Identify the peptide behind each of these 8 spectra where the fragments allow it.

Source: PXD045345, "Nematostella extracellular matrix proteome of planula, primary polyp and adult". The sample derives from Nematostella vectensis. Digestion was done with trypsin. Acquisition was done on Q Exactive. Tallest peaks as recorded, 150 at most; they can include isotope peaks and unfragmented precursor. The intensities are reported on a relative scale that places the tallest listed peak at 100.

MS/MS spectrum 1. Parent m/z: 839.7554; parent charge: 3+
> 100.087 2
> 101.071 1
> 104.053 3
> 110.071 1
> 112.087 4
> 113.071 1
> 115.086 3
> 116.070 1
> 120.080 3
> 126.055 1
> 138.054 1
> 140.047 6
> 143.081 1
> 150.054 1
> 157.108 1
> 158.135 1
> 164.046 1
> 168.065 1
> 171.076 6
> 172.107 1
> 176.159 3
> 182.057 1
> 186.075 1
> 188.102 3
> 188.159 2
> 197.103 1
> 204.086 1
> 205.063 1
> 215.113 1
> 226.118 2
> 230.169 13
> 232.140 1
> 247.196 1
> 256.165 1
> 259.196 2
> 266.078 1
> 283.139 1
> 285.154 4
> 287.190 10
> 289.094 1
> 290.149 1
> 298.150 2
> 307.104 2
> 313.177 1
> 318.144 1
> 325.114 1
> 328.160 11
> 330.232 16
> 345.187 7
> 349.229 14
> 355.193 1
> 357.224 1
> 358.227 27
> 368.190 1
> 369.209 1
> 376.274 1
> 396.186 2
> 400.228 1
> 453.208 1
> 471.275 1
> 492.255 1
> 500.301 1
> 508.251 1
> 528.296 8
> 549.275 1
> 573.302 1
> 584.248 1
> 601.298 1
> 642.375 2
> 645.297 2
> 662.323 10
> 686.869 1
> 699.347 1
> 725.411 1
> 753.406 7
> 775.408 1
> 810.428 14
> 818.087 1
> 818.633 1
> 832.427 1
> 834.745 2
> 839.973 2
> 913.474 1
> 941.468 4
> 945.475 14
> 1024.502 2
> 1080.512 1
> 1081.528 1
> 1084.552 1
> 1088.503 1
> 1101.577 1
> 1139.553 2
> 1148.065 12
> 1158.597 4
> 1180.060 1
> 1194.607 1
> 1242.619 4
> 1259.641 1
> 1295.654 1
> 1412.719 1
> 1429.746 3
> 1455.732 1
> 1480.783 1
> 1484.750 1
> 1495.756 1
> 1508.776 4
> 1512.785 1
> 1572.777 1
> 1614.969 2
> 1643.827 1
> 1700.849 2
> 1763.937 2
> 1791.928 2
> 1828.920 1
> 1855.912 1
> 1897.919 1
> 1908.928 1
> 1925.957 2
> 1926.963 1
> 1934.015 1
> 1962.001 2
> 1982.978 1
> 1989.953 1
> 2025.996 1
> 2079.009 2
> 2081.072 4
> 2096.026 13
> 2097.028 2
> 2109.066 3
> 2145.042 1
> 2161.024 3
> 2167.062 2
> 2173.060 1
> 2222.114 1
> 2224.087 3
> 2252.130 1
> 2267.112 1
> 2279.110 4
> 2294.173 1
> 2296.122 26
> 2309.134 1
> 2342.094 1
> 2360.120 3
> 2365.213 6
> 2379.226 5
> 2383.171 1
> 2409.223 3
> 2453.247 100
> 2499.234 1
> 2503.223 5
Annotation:
- 232.14: y2
- 345.19: y3
- 492.26: y4
- 549.28: y5
- 662.32: y6
- 775.41: y7
- 832.43: y8
- 945.48: y9
- 1101.58: y10
- 1158.60: y11
- 1259.64: y12
- 686.87: y13++
- 1429.75: y14
- 1989.95: y19
- 1080.51: y21++
- 287.19: b1
- 358.23: b2
- 471.28: b3
- 528.30: b4
- 753.41: b6
- 810.43: b7
- 941.47: b8
- 1088.50: b9
- 1572.78: b14
- 1855.91: b17
- 2026.00: b19
- 2173.06: b20
- 157.11: y1-H2O
- 215.11: y2-NH3
- 328.16: y3-NH3
- 645.30: y6-NH3
- 1084.55: y10-NH3
- 1242.62: y12-NH3
- 1412.72: y14-NH3
- 1512.79: y15-CH4SO
- 1643.83: y16-CH4SO
- 1700.85: y17-CH4SO
- 1925.96: y19-CH4SO
- 1982.98: y20-CH4SO
- 2096.03: y21-CH4SO
- 2167.06: y22-CH4SO
- 1024.50: b9-CH4SO
- 1081.53: b10-CH4SO
- 1194.61: b11-CH4SO
- 1295.65: b12-CH4SO
- 1508.78: b14-CH4SO
- 1791.93: b17-CH4SO
- 1962.00: b19-CH4SO
- 2109.07: b20-CH4SO
- 2222.11: b21-CH4SO
- 259.20: a1
- 330.23: a2
- 500.30: a4
- 725.41: a6
- 913.47: a8
- 283.14: int GPQ
- 318.14: int M[Oxidation]GL
- 396.19: int P[Oxidation]GPQ
- 453.21: int P[Oxidation]GPQG
- 584.25: int P[Oxidation]GPQGM
- 601.30: int P[Oxidation]GLP[Oxidation]GF
- 101.07: immonium Q
- 104.05: immonium M
- 112.09: immonium R-NH3
- 120.08: immonium F
- 230.17: tag ion
- 1926.96: y19-CH4SO isotope
- 2097.03: y21-CH4SO isotope
Proposed sequence: [TMT6plex]-GAP[Oxidation]GPQGMM[Oxidation]GLTGRP[Oxidation]GLP[Oxidation]GFP[Oxidation]GR
Est. probability: 0.75

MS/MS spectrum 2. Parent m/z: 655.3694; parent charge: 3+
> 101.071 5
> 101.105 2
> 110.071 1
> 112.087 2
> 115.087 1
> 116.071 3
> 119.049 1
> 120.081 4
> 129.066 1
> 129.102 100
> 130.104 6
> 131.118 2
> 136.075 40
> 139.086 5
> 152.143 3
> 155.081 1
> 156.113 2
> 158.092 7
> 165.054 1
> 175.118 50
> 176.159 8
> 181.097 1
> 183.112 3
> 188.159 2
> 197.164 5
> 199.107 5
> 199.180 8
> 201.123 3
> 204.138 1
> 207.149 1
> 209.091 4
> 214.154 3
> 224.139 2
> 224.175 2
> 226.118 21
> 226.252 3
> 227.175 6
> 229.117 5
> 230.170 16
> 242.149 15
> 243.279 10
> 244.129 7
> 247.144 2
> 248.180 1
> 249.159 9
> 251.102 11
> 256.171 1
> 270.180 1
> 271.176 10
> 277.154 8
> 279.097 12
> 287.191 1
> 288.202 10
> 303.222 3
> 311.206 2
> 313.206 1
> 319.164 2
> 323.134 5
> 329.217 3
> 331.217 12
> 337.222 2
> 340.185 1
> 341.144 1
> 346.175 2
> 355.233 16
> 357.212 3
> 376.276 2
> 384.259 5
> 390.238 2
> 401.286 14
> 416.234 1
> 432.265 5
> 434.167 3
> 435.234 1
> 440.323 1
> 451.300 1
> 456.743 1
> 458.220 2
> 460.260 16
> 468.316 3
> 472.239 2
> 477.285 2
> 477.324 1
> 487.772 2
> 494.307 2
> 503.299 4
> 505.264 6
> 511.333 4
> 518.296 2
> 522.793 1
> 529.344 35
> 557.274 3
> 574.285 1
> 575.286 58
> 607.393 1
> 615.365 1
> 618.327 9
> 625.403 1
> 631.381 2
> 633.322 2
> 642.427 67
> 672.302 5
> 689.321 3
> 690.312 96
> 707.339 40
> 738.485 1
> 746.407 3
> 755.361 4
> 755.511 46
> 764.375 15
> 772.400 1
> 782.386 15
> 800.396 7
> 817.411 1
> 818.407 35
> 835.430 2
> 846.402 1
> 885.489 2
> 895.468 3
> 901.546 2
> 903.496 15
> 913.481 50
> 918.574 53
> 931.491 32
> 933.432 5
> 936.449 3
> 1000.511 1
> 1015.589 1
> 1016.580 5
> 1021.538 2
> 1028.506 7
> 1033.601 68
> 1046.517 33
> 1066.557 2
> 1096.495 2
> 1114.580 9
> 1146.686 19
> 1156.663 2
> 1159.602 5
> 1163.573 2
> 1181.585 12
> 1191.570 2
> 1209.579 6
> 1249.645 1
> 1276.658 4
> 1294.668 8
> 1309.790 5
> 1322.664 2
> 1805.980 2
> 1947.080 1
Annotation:
- 175.12: y1
- 288.20: y2
- 401.29: y3
- 529.34: y4
- 642.43: y5
- 755.51: y6
- 918.57: y7
- 1033.60: y8
- 1146.69: y9
- 818.41: b5
- 931.49: b6
- 1046.52: b7
- 1209.58: b8
- 1322.66: b9
- 158.09: y1-NH3
- 271.18: y2-NH3
- 384.26: y3-NH3
- 511.33: y4-H2O
- 625.40: y5-NH3
- 313.21: y5-NH3++
- 738.49: y6-NH3
- 901.55: y7-NH3
- 1015.59: y8-H2O
- 1016.58: y8-NH3
- 800.40: b5-H2O
- 913.48: b6-H2O
- 1028.51: b7-H2O
- 1191.57: b8-H2O
- 903.50: a6
- 1181.59: a8
- 1294.67: a9
- 199.18: int LI-CO
- 201.12: int LD-CO
- 214.15: int IQ-CO
- 227.18: int LI
- 229.12: int LD
- 242.15: int IQ
- 249.16: int YL-CO
- 251.10: int DY-CO
- 277.15: int YL
- 279.10: int DY
- 355.23: int LIQ
- 390.24: int YLI
- 468.32: int LIQL
- 505.26: int LDYL
- 518.30: int YLIQ
- 101.07: immonium Q
- 112.09: immonium R-NH3
- 136.08: immonium Y
- 230.17: tag ion
Proposed sequence: TEDDK[TMT6plex]LDYLIQLIR
Est. probability: 0.99
Elemental formula: C85[13C]4H147N20[15N]O28 | Precursor mass error: +1.8 ppm | Residues whose order the peaks leave open: T1-K5

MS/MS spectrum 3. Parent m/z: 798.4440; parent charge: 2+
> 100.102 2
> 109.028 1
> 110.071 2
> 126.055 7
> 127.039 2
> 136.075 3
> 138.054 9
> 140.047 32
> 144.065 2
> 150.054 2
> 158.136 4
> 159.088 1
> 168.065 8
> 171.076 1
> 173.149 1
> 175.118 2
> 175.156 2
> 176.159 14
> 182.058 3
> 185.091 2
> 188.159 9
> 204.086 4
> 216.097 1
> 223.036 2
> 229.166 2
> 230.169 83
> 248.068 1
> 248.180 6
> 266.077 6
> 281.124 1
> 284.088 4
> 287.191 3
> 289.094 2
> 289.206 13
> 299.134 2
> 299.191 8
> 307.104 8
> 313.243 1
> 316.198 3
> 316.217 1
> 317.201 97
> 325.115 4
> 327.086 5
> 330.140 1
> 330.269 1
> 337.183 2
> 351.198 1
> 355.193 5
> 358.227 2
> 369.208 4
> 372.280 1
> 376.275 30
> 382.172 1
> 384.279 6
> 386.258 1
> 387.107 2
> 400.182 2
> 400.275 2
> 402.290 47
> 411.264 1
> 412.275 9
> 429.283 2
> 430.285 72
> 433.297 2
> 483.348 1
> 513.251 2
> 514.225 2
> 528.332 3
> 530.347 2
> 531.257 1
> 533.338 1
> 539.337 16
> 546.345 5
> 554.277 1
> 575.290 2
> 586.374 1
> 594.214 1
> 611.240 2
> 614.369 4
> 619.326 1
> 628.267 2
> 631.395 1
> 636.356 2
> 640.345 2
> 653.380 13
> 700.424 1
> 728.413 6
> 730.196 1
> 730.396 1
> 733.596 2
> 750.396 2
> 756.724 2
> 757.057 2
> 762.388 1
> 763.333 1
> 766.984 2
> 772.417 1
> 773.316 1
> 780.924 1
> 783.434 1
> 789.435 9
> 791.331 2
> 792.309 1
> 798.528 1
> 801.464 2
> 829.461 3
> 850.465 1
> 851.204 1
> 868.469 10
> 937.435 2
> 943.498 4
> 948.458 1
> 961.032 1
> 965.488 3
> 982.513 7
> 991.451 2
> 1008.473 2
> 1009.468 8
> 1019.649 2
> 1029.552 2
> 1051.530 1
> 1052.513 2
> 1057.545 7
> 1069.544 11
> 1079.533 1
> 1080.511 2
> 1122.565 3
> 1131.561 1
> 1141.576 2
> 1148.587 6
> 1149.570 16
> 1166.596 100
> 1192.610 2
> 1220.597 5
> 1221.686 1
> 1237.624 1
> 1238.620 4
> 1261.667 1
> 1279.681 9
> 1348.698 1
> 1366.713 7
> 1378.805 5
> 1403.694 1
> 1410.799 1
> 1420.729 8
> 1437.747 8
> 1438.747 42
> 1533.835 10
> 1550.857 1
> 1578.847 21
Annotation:
- 376.28: y1
- 539.34: y2
- 653.38: y3
- 868.47: y5
- 982.51: y6
- 1069.54: y7
- 1166.60: y8
- 1279.68: y9
- 640.35: y9++
- 317.20: b1
- 430.29: b2
- 614.37: b4
- 728.41: b5
- 829.46: b6
- 943.50: b7
- 1057.55: b8
- 1220.60: b9
- 636.36: y3-NH3
- 750.40: y4-NH3
- 850.47: y5-H2O
- 965.49: y6-NH3
- 1051.53: y7-H2O
- 1052.51: y7-NH3
- 1148.59: y8-H2O
- 1149.57: y8-NH3
- 575.29: y8-NH3++
- 1261.67: y9-H2O
- 412.28: b2-H2O
- 289.21: a1
- 402.29: a2
- 586.37: a4
- 801.46: a6
- 1029.55: a8
- 1192.61: a9
- 789.44: prec-H2O++
- 185.09: int PS
- 216.10: int NT
- 281.12: int PSN-H2O
- 299.13: int PSN
- 330.14: int NTN
- 400.18: int PSNT
- 514.23: int PSNTN
- 628.27: int PSNTNN
- 136.08: immonium Y
- 230.17: tag ion
Proposed sequence: [TMT6plex]-SIPSNTNNYK[TMT6plex]
Est. probability: 0.99
Elemental formula: C64[13C]8H116N16[15N]2O22 | Precursor mass error: +0.9 ppm | Termini: one end was not made by the enzyme | Residues whose order the peaks leave open: none

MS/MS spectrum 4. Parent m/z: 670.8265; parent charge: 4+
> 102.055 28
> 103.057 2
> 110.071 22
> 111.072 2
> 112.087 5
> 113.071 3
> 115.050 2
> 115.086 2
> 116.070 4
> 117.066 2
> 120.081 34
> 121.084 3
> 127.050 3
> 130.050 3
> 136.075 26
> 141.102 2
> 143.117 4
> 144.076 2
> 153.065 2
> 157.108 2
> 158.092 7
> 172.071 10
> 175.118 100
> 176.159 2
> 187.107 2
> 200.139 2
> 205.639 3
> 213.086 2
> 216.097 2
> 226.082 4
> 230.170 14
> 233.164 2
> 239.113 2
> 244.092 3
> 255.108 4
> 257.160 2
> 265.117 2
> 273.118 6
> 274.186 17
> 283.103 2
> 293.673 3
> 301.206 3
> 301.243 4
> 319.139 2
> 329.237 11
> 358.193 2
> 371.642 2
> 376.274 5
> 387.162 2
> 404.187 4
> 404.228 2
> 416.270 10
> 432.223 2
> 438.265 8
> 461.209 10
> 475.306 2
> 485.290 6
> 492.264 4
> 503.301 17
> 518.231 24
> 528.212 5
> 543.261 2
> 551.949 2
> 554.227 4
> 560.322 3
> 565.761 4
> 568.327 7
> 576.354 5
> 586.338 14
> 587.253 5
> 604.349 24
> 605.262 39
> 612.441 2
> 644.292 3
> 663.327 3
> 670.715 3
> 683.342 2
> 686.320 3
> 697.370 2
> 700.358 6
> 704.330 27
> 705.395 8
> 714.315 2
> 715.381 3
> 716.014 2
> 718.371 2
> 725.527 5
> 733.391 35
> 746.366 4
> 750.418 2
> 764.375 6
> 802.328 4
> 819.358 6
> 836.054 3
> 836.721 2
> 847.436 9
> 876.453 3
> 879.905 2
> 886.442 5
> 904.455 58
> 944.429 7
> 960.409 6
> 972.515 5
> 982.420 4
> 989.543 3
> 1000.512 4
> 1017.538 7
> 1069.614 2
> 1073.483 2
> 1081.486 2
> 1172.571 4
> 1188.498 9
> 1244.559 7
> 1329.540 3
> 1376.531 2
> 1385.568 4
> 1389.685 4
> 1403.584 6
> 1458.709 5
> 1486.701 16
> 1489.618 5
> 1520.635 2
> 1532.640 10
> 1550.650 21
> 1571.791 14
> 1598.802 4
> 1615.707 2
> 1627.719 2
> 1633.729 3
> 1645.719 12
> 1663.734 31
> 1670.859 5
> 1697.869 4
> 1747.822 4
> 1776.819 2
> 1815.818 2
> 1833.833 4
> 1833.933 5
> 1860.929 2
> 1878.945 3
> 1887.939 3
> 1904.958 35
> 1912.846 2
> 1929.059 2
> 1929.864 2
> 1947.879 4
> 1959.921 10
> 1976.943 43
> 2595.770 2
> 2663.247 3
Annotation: no ion series assigned
Proposed sequence: no confident match

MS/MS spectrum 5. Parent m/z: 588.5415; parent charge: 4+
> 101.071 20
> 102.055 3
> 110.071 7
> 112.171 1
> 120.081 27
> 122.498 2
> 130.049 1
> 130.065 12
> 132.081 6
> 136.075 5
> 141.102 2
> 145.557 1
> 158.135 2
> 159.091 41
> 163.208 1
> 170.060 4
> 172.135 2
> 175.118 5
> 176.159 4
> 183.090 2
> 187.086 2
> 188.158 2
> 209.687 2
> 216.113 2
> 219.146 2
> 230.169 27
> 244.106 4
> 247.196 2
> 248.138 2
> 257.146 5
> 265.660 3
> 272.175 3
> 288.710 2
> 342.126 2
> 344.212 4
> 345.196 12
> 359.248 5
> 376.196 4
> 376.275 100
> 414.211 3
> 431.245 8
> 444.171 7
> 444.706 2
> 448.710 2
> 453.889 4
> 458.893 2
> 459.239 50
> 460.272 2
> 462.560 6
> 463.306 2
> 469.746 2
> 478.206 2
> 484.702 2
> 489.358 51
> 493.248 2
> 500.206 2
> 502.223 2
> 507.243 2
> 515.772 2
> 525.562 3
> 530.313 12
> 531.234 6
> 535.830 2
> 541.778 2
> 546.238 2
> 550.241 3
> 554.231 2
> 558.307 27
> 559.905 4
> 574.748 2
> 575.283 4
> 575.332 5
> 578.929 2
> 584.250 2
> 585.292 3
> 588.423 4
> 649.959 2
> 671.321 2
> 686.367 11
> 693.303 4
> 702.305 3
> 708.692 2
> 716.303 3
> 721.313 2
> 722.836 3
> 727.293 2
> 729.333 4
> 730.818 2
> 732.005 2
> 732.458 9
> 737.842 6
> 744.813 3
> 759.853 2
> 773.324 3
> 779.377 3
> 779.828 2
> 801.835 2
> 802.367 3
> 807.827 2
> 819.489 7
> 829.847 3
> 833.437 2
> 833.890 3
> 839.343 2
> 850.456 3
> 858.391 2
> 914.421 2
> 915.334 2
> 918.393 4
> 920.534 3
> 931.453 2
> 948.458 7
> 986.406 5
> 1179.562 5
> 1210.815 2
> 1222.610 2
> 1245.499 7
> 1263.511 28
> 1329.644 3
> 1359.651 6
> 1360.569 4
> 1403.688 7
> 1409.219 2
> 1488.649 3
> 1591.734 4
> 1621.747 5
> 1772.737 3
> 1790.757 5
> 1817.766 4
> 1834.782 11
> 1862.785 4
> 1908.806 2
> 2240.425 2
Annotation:
- 376.28: y1
- 489.36: y2
- 732.46: y4
- 819.49: y5
- 920.53: y6
- 759.85: y11++
- 345.20: b1
- 459.24: b2
- 558.31: b3
- 686.37: b4
- 833.44: b5
- 986.41: b6
- 1263.51: b8
- 1360.57: b9
- 1862.79: b14
- 359.25: y1-NH3
- 1245.50: b8-H2O
- 431.25: a2
- 530.31: a3
- 1834.78: a14
- 216.11: int GW-CO
- 244.11: int GW
- 101.07: immonium Q
- 120.08: immonium F
- 136.08: immonium Y
- 159.09: immonium W
- 230.17: tag ion
Proposed sequence: [TMT6plex]-DNVQFDYNPATSGWIK[TMT6plex] and a potassium ion in place of a proton (+37.956 Da), position not fixed by the fragments
Est. probability: 0.90

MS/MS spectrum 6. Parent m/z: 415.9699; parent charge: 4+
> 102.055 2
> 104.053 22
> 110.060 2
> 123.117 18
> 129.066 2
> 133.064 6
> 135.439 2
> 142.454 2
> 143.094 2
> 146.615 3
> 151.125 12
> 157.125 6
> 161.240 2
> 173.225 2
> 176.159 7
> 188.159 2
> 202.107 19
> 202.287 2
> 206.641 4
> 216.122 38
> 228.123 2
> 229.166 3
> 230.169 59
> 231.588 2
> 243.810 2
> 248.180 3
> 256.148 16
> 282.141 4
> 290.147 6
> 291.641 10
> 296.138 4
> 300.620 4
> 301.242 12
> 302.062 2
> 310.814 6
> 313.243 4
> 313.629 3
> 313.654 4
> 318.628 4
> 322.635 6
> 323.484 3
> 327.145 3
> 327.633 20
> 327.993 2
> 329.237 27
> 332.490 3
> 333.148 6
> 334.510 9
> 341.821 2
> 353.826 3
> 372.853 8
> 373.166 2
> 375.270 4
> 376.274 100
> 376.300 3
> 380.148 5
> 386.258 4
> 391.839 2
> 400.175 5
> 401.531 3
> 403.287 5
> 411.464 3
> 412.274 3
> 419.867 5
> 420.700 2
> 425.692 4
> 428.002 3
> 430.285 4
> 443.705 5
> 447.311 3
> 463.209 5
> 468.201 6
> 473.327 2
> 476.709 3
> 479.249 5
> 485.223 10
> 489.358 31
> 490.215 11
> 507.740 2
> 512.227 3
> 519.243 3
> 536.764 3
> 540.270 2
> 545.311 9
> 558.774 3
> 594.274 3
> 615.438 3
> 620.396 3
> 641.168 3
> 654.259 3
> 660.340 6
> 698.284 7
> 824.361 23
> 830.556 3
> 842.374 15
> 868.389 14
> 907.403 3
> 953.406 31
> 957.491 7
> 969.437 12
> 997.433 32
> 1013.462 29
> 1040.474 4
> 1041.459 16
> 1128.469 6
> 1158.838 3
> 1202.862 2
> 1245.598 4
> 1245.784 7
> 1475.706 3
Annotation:
- 376.27: y1
- 489.36: y2
- 620.40: y3
- 558.77: y7++
- 329.24: b1
- 430.29: b2
- 545.31: b3
- 698.28: b4
- 1041.46: b7
- 412.27: b2-H2O
- 301.24: a1
- 1013.46: a7
- 411.46: prec-H2O++++
- 102.06: immonium E
- 104.05: immonium M
- 230.17: tag ion
Proposed sequence: [TMT6plex]-VTDDLTEMLK[TMT6plex] with a calcium ion in place of two protons (+37.947 Da) (unlocalised)
Est. probability: 0.90

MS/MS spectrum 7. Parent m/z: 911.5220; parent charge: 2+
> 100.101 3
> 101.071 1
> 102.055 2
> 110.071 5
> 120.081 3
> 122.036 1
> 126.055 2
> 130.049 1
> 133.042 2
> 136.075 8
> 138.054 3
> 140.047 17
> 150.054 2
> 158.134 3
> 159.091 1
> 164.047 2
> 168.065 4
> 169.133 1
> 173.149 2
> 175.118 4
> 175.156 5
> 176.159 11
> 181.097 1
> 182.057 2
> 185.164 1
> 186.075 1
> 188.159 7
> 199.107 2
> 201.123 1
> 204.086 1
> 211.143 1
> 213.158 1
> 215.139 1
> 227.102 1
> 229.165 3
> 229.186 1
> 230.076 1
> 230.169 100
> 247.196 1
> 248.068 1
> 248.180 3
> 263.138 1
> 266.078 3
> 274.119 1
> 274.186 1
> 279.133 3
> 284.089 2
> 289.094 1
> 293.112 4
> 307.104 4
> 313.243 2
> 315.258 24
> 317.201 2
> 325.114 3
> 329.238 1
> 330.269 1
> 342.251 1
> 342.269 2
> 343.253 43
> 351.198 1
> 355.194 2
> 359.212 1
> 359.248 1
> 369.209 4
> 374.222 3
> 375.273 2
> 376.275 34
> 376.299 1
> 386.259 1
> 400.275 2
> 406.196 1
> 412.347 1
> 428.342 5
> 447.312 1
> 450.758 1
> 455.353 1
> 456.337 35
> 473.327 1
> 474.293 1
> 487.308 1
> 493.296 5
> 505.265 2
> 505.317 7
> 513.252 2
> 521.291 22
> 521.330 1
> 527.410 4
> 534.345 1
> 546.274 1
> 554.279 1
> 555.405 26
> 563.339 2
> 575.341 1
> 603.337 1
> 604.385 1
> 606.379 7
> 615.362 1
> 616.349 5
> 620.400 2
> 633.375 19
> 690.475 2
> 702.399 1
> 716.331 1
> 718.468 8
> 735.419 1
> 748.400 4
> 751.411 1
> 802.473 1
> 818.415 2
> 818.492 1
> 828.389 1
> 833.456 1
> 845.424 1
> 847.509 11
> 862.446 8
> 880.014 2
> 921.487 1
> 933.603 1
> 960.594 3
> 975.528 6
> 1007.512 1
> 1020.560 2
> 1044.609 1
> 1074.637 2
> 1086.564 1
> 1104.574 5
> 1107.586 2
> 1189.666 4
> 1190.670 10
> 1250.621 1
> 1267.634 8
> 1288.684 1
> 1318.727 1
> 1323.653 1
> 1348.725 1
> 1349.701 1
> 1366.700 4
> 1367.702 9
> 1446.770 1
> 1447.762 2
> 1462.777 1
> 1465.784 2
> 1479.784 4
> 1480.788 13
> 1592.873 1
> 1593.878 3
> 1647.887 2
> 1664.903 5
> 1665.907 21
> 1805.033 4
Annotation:
- 376.28: y1
- 505.32: y2
- 633.38: y3
- 748.40: y4
- 862.45: y5
- 975.53: y6
- 1104.57: y7
- 1267.63: y8
- 1366.70: y9
- 1479.78: y10
- 343.25: b1
- 456.34: b2
- 555.41: b3
- 718.47: b4
- 847.51: b5
- 960.59: b6
- 1074.64: b7
- 1189.67: b8
- 1446.77: b10
- 359.25: y1-NH3
- 487.31: y2-H2O
- 615.36: y3-H2O
- 616.35: y3-NH3
- 845.42: y5-NH3
- 1086.56: y7-H2O
- 315.26: a1
- 428.34: a2
- 527.41: a3
- 690.48: a4
- 185.16: int LV-CO
- 213.16: int LV
- 230.08: int ND
- 263.14: int VY
- 293.11: int YE
- 406.20: int YEI
- 505.27: int LVYE
- 101.07: immonium Q
- 102.06: immonium E
- 136.08: immonium Y
- 230.17: tag ion
Proposed sequence: [TMT6plex]-ILVYEINDQEK[TMT6plex]
Est. probability: 0.99
Elemental formula: C77[13C]8H138N16[15N]2O25 | Precursor mass error: +0.3 ppm | Termini: one end was not made by the enzyme | Residues whose order the peaks leave open: none

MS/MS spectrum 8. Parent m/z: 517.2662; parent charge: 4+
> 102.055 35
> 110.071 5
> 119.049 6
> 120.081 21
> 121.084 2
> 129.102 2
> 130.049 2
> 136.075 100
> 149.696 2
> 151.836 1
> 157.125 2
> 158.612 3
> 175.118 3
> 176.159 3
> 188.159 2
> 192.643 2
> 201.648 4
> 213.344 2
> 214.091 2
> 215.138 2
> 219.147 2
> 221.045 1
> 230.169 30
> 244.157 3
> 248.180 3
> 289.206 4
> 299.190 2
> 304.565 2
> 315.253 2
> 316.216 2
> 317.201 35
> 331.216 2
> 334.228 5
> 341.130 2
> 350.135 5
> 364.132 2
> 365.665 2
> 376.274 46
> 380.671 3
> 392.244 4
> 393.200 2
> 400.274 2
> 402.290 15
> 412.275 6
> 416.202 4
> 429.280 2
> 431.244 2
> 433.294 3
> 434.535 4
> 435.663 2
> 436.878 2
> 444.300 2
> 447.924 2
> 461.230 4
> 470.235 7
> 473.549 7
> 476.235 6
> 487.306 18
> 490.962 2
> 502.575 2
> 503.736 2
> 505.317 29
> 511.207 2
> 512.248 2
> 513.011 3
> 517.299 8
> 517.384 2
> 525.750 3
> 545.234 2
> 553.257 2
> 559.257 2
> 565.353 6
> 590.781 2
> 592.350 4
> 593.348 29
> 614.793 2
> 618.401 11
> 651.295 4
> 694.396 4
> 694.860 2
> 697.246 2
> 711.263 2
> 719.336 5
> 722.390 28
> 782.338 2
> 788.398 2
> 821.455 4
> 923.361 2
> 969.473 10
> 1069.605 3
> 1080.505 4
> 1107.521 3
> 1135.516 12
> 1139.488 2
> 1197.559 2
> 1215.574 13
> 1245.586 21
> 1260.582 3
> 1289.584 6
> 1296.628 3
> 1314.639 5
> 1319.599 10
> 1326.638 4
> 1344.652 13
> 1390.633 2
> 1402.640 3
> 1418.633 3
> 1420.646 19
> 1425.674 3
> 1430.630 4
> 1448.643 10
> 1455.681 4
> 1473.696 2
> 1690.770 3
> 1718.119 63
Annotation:
- 376.27: y1
- 505.32: y2
- 618.40: y3
- 1245.59: y8
- 1344.65: y9
- 1473.70: y10
- 317.20: b1
- 593.35: b3
- 722.39: b4
- 821.46: b5
- 1135.52: b7
- 1319.60: b9
- 1448.64: b10
- 1690.77: b12
- 487.31: y2-H2O
- 244.16: y2-H2O++
- 1080.51: y7-H2O
- 1326.64: y9-H2O
- 1455.68: y10-H2O
- 412.28: b2-H2O
- 1430.63: b10-H2O
- 289.21: a1
- 402.29: a2
- 565.35: a3
- 694.40: a4
- 1107.52: a7
- 1420.65: a10
- 513.01: prec-NH3++++
- 102.06: immonium E
- 120.08: immonium F
- 136.08: immonium Y
- 230.17: tag ion
- 121.08: immonium F isotope
Proposed sequence: [TMT6plex]-SIYEVFEPSELEK[TMT6plex] and a calcium ion in place of two protons (+37.947 Da), position not fixed by the fragments
Est. probability: 0.90